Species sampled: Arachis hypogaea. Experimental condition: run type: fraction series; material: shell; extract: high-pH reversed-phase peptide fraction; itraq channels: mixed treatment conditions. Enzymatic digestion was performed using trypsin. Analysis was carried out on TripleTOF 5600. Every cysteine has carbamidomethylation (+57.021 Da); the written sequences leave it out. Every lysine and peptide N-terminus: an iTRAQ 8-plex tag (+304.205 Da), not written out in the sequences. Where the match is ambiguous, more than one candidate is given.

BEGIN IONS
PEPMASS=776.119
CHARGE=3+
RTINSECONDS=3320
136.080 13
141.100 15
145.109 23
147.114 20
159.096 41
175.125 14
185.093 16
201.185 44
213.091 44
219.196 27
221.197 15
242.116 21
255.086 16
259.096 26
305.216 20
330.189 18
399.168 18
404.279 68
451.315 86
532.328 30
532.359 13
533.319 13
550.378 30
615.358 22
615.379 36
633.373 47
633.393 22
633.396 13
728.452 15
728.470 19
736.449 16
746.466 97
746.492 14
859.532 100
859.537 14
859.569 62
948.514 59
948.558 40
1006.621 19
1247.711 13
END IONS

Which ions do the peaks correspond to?
y(1) (451.315); y(2) (550.378); y(5) (948.558); b(1) (404.279); b(3) (633.393); b(4) (746.466); b(5) (859.569); b(6) (1006.621); b(3)-H2O (615.379); b(4)-H2O (728.470); b(9)-H2O (1247.711)

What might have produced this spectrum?
VQTLLFSATLPDWVK, 0.99

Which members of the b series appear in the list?
b1, b3, b4, b5 and b6.